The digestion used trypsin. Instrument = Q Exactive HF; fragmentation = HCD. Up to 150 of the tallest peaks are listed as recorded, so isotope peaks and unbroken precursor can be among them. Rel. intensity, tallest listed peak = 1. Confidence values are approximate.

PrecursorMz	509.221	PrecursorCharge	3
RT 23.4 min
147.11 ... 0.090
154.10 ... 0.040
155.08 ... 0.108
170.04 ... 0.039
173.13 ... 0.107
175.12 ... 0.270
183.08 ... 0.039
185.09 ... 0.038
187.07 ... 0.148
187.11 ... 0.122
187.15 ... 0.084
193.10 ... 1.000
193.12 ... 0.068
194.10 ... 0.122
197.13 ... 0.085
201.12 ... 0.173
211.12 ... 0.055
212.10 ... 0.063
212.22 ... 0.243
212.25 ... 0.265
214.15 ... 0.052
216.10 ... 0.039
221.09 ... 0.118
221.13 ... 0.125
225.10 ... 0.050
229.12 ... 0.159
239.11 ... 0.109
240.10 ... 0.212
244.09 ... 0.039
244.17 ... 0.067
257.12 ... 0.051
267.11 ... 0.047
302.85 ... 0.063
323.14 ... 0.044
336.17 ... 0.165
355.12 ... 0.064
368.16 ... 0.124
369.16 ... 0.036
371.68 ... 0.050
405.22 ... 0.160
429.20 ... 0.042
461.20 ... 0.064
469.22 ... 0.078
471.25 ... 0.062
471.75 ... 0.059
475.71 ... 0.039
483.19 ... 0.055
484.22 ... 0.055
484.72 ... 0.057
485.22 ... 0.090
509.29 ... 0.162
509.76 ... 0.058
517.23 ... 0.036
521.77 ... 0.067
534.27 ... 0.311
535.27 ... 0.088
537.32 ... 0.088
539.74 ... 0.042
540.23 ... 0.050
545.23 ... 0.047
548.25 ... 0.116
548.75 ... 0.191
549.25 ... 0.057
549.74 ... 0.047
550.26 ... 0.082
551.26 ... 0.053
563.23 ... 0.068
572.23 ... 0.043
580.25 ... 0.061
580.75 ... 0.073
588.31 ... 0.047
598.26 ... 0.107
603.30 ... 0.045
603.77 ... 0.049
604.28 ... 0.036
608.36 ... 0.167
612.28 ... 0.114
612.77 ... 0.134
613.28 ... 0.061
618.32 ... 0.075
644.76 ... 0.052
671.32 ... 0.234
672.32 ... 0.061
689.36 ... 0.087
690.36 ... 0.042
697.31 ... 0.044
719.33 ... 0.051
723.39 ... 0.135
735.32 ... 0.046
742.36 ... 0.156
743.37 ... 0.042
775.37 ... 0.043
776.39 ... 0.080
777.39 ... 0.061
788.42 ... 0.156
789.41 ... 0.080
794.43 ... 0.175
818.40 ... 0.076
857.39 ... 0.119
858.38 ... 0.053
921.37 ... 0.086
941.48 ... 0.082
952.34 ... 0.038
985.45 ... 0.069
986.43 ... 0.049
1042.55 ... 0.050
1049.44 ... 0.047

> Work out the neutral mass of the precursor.
The calculation (m/z − 1.00728) × 3 returns 1524.641 Da.

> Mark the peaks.
y1 +R = 175.12, y3 +FM[+15.9949] = 469.22, y4 +E = 598.26, y5 +H = 735.32, y5²⁺ = 368.16, y7²⁺ +DA = 461.20, y8 +Q = 1049.44, b2 +GY = 221.09, y3-CH4SO = 405.22, y4-CH4SO = 534.27, y4-H2O = 580.25, y5-CH4SO = 671.32, y5-CH4SO²⁺ = 336.17, y6-CH4SO = 742.36, y7-CH4SO = 857.39, y7-CH4SO²⁺ = 429.20, y8-CH4SO = 985.45, y9-NH3²⁺ = 580.75, y10-NH3²⁺ = 644.76, a2 = 193.10, AHEF internal = 485.22, a2 iso1 = 194.10, y4-CH4SO iso1 = 535.27, y6-CH4SO iso1 = 743.37

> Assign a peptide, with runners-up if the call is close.
GYQQQDAHEFM[+15.9949]R, very high

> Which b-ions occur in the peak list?
b2.

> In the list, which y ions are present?
y1, y3, y4, y5, y7 and y8.

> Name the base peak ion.
The m/z 193.10 peak is a2, meaning the first 2 residues (GY), charge 1+, minus CO.